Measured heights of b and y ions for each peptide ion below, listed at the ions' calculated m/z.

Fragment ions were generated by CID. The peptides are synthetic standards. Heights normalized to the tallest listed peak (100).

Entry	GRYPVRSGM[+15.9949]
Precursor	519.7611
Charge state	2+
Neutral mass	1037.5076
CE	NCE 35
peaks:
Mz 166.053 Int 12 [y1]
Mz 214.130 Int 50 [b2]
Mz 223.075 Int 8 [y2]
Mz 310.107 Int 8 [y3]
Mz 331.668 Int 17 [y6^2]
Mz 365.211 Int 50 [b6^2]
Mz 377.193 Int 33 [b3]
Mz 408.727 Int 17 [b7^2]
Mz 413.200 Int 21 [y7^2]
Mz 437.238 Int 50 [b8^2]
Mz 466.208 Int 75 [y4]
Mz 474.246 Int 100 [b4]
Mz 491.250 Int 8 [y8^2]
Mz 565.276 Int 4 [y5]
Mz 573.314 Int 29 [b5]
Mz 662.329 Int 88 [y6]
Mz 825.392 Int 71 [y7]
Mz 873.469 Int 12 [b8]

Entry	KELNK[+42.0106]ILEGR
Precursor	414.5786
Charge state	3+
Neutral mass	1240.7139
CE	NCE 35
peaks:
Mz 232.140 Int 10 [y2]
Mz 237.637 Int 17 [y4^2]
Mz 294.179 Int 4 [y5^2]
Mz 328.192 Int 29 [b5^2]
Mz 361.183 Int 33 [y3]
Mz 371.229 Int 63 [b3]
Mz 379.232 Int 2 [y6^2]
Mz 384.734 Int 68 [b6^2]
Mz 436.253 Int 1 [y7^2]
Mz 441.276 Int 22 [b7^2]
Mz 474.267 Int 100 [y4]
Mz 485.272 Int 1 [b4]
Mz 505.798 Int 11 [b8^2]
Mz 587.351 Int 9 [y5]
Mz 655.377 Int 21 [b5]
Mz 768.461 Int 11 [b6]

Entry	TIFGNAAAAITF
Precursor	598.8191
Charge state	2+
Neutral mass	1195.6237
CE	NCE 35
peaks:
Mz 215.139 Int 18 [b2]
Mz 267.134 Int 85 [y2]
Mz 362.207 Int 9 [b3]
Mz 380.218 Int 21 [y3]
Mz 419.229 Int 6 [b4]
Mz 451.255 Int 59 [y4]
Mz 522.292 Int 21 [y5]
Mz 533.272 Int 41 [b5]
Mz 604.309 Int 3 [b6]
Mz 664.366 Int 9 [y7]
Mz 675.346 Int 18 [b7]
Mz 746.383 Int 24 [b8]
Mz 778.409 Int 6 [y8]
Mz 817.420 Int 56 [b9]
Mz 835.431 Int 9 [y9]
Mz 930.504 Int 100 [b10]
Mz 982.499 Int 9 [y10]
Mz 1031.552 Int 79 [b11]

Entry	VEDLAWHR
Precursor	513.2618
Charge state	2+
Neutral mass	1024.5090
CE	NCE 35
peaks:
Mz 175.119 Int 13 [y1]
Mz 229.118 Int 36 [b2]
Mz 285.151 Int 4 [y4^2]
Mz 312.178 Int 35 [y2]
Mz 341.693 Int 10 [y5^2]
Mz 344.145 Int 59 [b3]
Mz 399.206 Int 87 [y6^2]
Mz 457.229 Int 14 [b4]
Mz 463.728 Int 38 [y7^2]
Mz 498.257 Int 95 [y3]
Mz 528.266 Int 7 [b5]
Mz 569.294 Int 90 [y4]
Mz 682.378 Int 42 [y5]
Mz 714.346 Int 9 [b6]
Mz 797.405 Int 100 [y6]
Mz 851.405 Int 18 [b7]
Mz 926.448 Int 10 [y7]

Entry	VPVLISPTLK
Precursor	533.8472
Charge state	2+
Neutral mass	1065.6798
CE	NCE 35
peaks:
Mz 197.128 Int 14 [b2]
Mz 260.197 Int 2 [y2]
Mz 296.197 Int 8 [b3]
Mz 409.281 Int 14 [b4]
Mz 435.787 Int 2 [y8^2]
Mz 458.297 Int 6 [y4]
Mz 484.313 Int 100 [y9^2]
Mz 522.365 Int 12 [b5]
Mz 545.329 Int 24 [y5]
Mz 609.397 Int 3 [b6]
Mz 658.413 Int 43 [y6]
Mz 771.497 Int 40 [y7]
Mz 807.497 Int 2 [b8]
Mz 870.566 Int 29 [y8]
Mz 920.582 Int 4 [b9]
Mz 967.619 Int 3 [y9]

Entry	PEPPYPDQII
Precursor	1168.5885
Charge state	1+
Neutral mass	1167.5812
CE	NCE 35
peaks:
Mz 584.271 Int 3 [b5]
Mz 585.324 Int 3 [y5]
Mz 748.388 Int 1 [y6]
Mz 796.351 Int 2 [b7]
Mz 845.440 Int 1 [y7]
Mz 924.410 Int 3 [b8]
Mz 942.493 Int 100 [y8]
Mz 1037.494 Int 9 [b9]

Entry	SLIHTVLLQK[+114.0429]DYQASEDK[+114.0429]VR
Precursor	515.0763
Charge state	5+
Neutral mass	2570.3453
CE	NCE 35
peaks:
Mz 172.780 Int 65 [y3^3]
Mz 175.119 Int 9 [y1]
Mz 201.123 Int 36 [b2]
Mz 211.122 Int 1 [y4^3]
Mz 226.137 Int 1 [b4^2]
Mz 258.666 Int 6 [y3^2]
Mz 274.187 Int 16 [y2]
Mz 276.661 Int 1 [b5^2]
Mz 283.147 Int 2 [y6^3]
Mz 306.826 Int 1 [y7^3]
Mz 314.207 Int 4 [b3]
Mz 316.180 Int 5 [y4^2]
Mz 326.195 Int 8 [b6^2]
Mz 349.512 Int 2 [y8^3]
Mz 380.701 Int 6 [y5^2]
Mz 382.737 Int 12 [b7^2]
Mz 403.867 Int 8 [y9^3]
Mz 416.587 Int 7 [b10^3]
Mz 424.217 Int 24 [y6^2]
Mz 439.279 Int 16 [b8^2]
Mz 442.209 Int 9 [y10^3]
Mz 451.266 Int 16 [b4]
Mz 454.930 Int 11 [b11^3]
Mz 459.736 Int 37 [y7^2]
Mz 503.308 Int 38 [b9^2]
Mz 509.284 Int 3 [b12^3]
Mz 522.922 Int 7 [y11^3]
Mz 523.765 Int 7 [y8^2]
Mz 552.314 Int 12 [b5]
Mz 565.608 Int 81 [y12^3]
Mz 575.649 Int 10 [b14^3]
Mz 603.303 Int 57 [y13^3]
Mz 604.660 Int 15 [b15^3]
Mz 605.297 Int 29 [y9^2]
Mz 624.377 Int 16 [b10^2]
Mz 631.352 Int 23 [y4]
Mz 640.997 Int 100 [y14^3]
Mz 647.674 Int 4 [b16^3]
Mz 651.382 Int 21 [b6]
Mz 662.810 Int 18 [y10^2]
Mz 674.020 Int 7 [y15^3]
Mz 681.891 Int 20 [b11^2]
Mz 686.016 Int 5 [b17^3]
Mz 707.703 Int 25 [y16^3]
Mz 753.389 Int 6 [y17^3]
Mz 760.395 Int 15 [y5]
Mz 763.422 Int 8 [b12^2]
Mz 764.466 Int 19 [b7]
Mz 766.729 Int 4 [b18^3]
Mz 783.879 Int 12 [y11^2]
Mz 791.084 Int 1 [y18^3]
Mz 799.752 Int 3 [b19^3]
Mz 827.452 Int 3 [b13^2]
Mz 847.427 Int 13 [y6]
Mz 862.970 Int 4 [b14^2]
Mz 877.551 Int 5 [b8]
Mz 904.450 Int 1 [y13^2]
Mz 918.464 Int 4 [y7]
Mz 1005.609 Int 1 [b9]

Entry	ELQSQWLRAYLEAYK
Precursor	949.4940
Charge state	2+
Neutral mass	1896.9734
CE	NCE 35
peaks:
Mz 310.176 Int 21 [y2]
Mz 371.193 Int 3 [b3]
Mz 381.213 Int 36 [y3]
Mz 458.225 Int 2 [b4]
Mz 510.256 Int 21 [y4]
Mz 521.277 Int 3 [b8^2]
Mz 556.796 Int 13 [b9^2]
Mz 586.283 Int 4 [b5]
Mz 623.340 Int 22 [y5]
Mz 638.328 Int 13 [b10^2]
Mz 656.856 Int 5 [y10^2]
Mz 694.870 Int 23 [b11^2]
Mz 720.885 Int 6 [y11^2]
Mz 759.391 Int 23 [b12^2]
Mz 764.401 Int 21 [y12^2]
Mz 772.362 Int 7 [b6]
Mz 786.403 Int 26 [y6]
Mz 794.910 Int 18 [b13^2]
Mz 828.431 Int 25 [y13^2]
Mz 857.440 Int 21 [y7]
Mz 876.441 Int 10 [b14^2]
Mz 885.446 Int 66 [b7]
Mz 1013.541 Int 32 [y8]
Mz 1041.548 Int 28 [b8]
Mz 1112.585 Int 32 [b9]
Mz 1126.625 Int 22 [y9]
Mz 1275.648 Int 69 [b10]
Mz 1312.705 Int 29 [y10]
Mz 1388.732 Int 67 [b11]
Mz 1440.763 Int 7 [y11]
Mz 1517.775 Int 100 [b12]
Mz 1527.795 Int 16 [y12]
Mz 1588.812 Int 91 [b13]
Mz 1655.854 Int 3 [y13]
Mz 1751.875 Int 49 [b14]
Mz 1768.938 Int 2 [y14]

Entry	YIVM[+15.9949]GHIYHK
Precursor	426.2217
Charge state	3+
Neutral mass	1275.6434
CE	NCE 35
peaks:
Mz 277.155 Int 13 [b2]
Mz 415.715 Int 1 [b7^2]
Mz 451.221 Int 3 [y7^2]
Mz 500.755 Int 100 [y8^2]
Mz 557.297 Int 11 [y9^2]
Mz 565.776 Int 2 [b9^2]

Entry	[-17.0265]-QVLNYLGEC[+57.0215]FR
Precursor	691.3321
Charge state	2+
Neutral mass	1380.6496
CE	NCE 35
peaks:
Mz 322.187 Int 5 [y2]
Mz 324.192 Int 2 [b3]
Mz 391.187 Int 2 [y6^2]
Mz 438.235 Int 9 [b4]
Mz 482.218 Int 31 [y3]
Mz 529.740 Int 11 [y8^2]
Mz 586.282 Int 17 [y9^2]
Mz 601.298 Int 89 [b5]
Mz 611.261 Int 14 [y4]
Mz 668.282 Int 100 [y5]
Mz 714.382 Int 40 [b6]
Mz 771.404 Int 10 [b7]
Mz 781.366 Int 49 [y6]
Mz 900.446 Int 12 [b8]
Mz 944.429 Int 19 [y7]
Mz 1058.472 Int 4 [y8]
Mz 1060.477 Int 3 [b9]
Mz 1207.545 Int 3 [b10]

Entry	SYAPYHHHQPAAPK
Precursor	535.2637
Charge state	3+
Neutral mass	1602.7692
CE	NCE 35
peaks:
Mz 242.150 Int 1 [y5^2]
Mz 244.166 Int 3 [y2]
Mz 251.103 Int 16 [b2]
Mz 322.140 Int 7 [b3]
Mz 374.709 Int 3 [y7^2]
Mz 428.690 Int 11 [b7^2]
Mz 443.238 Int 3 [y8^2]
Mz 483.293 Int 7 [y5]
Mz 497.220 Int 2 [b8^2]
Mz 511.768 Int 3 [y9^2]
Mz 561.249 Int 4 [b9^2]
Mz 593.299 Int 4 [y10^2]
Mz 611.351 Int 1 [y6]
Mz 641.826 Int 56 [y11^2]
Mz 677.344 Int 100 [y12^2]
Mz 680.813 Int 8 [b12^2]
Mz 729.339 Int 2 [b13^2]
Mz 748.410 Int 1 [y7]
Mz 758.876 Int 2 [y13^2]
Mz 856.374 Int 1 [b7]
Mz 885.469 Int 1 [y8]

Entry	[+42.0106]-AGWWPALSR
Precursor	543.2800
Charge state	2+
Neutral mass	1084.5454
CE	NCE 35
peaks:
Mz 175.119 Int 6 [y1]
Mz 262.151 Int 8 [y2]
Mz 357.156 Int 64 [b3]
Mz 365.206 Int 2 [y6^2]
Mz 375.235 Int 3 [y3]
Mz 446.272 Int 3 [y4]
Mz 458.245 Int 9 [y7^2]
Mz 486.756 Int 10 [y8^2]
Mz 640.288 Int 2 [b5]
Mz 711.325 Int 2 [b6]
Mz 729.404 Int 100 [y6]
Mz 824.409 Int 9 [b7]
Mz 911.441 Int 3 [b8]

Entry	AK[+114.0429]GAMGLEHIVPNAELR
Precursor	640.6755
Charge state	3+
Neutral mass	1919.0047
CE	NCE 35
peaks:
Mz 288.203 Int 10 [y2]
Mz 314.182 Int 14 [b2]
Mz 315.655 Int 2 [b6^2]
Mz 350.193 Int 5 [y6^2]
Mz 371.204 Int 4 [b3]
Mz 417.246 Int 1 [y3]
Mz 442.241 Int 3 [b4]
Mz 488.283 Int 2 [y4]
Mz 505.248 Int 31 [b9^2]
Mz 524.799 Int 17 [y9^2]
Mz 561.790 Int 25 [b10^2]
Mz 573.281 Int 6 [b5]
Mz 589.320 Int 4 [y10^2]
Mz 611.324 Int 37 [b11^2]
Mz 630.303 Int 4 [b6]
Mz 659.850 Int 1 [b12^2]
Mz 674.373 Int 8 [y12^2]
Mz 699.378 Int 74 [y6]
Mz 739.893 Int 16 [y13^2]
Mz 743.387 Int 2 [b7]
Mz 752.390 Int 3 [b14^2]
Mz 775.411 Int 6 [y14^2]
Mz 798.447 Int 40 [y7]
Mz 803.922 Int 100 [y15^2]
Mz 816.912 Int 15 [b15^2]
Mz 872.429 Int 7 [b8]
Mz 873.454 Int 5 [b16^2]
Mz 911.531 Int 13 [y8]
Mz 1009.488 Int 2 [b9]
Mz 1048.590 Int 4 [y9]
Mz 1221.641 Int 3 [b11]

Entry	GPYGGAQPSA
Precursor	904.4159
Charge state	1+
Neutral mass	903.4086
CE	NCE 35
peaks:
Mz 274.140 Int 8 [y3]
Mz 318.145 Int 6 [b3]
Mz 375.166 Int 1 [b4]
Mz 402.198 Int 4 [y4]
Mz 432.188 Int 2 [b5]
Mz 503.225 Int 14 [b6]
Mz 587.278 Int 16 [y7]
Mz 631.283 Int 100 [b7]
Mz 728.336 Int 8 [b8]
Mz 750.342 Int 4 [y8]
Mz 815.368 Int 32 [b9]
Mz 847.394 Int 3 [y9]